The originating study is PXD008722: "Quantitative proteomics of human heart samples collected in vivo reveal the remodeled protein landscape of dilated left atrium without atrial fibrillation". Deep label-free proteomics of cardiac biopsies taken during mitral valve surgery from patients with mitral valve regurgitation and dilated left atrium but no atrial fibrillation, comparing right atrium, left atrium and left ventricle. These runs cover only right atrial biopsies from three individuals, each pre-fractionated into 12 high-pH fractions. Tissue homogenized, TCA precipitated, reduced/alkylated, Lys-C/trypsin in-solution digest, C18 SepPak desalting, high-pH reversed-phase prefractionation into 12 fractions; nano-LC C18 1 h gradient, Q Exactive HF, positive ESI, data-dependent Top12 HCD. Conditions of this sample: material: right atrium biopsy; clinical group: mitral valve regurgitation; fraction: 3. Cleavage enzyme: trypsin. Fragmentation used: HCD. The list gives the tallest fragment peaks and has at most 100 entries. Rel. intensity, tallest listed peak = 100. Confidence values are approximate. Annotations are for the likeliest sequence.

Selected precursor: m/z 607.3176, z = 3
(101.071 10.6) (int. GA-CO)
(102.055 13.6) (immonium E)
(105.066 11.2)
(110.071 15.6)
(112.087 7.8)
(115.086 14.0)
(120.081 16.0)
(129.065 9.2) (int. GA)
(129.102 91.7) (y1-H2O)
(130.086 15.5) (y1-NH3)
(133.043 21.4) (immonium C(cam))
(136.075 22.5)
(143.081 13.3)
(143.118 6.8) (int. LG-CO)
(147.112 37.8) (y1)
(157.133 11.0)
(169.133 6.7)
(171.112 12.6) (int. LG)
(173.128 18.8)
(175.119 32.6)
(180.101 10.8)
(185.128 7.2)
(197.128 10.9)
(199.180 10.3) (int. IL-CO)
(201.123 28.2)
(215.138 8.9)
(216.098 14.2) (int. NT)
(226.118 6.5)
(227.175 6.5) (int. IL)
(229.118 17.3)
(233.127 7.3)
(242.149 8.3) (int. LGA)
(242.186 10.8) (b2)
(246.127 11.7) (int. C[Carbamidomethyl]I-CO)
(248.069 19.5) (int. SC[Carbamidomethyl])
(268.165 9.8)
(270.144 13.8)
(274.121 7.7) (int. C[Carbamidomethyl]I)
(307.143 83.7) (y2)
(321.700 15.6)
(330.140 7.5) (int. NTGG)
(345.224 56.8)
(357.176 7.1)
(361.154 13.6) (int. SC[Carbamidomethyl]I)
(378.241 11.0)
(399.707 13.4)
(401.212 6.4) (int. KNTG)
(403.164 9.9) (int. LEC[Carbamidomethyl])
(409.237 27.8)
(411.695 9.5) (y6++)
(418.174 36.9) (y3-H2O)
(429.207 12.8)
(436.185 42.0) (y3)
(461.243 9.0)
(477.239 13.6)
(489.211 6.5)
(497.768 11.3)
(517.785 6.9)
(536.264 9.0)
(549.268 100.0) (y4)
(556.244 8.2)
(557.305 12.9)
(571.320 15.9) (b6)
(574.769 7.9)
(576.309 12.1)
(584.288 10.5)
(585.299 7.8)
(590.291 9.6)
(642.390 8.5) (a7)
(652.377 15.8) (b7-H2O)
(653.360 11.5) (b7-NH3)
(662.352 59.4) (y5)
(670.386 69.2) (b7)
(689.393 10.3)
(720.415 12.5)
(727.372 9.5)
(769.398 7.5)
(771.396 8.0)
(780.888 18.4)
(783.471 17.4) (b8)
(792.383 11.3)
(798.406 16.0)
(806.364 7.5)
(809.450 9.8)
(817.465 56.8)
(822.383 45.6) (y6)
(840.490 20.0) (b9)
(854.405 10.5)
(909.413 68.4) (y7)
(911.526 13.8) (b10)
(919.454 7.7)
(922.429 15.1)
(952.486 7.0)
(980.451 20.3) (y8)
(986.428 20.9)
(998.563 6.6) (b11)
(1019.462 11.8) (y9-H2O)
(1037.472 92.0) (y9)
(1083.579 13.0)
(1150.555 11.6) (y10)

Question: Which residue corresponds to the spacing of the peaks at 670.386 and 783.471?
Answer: The gap amounts to 113.085; the matching residue is leucine or isoleucine (L/I) at residue mass 113.084.

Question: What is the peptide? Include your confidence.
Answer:
1. LKNTGGVLGASC[Carbamidomethyl]ILEC[Carbamidomethyl]K, confident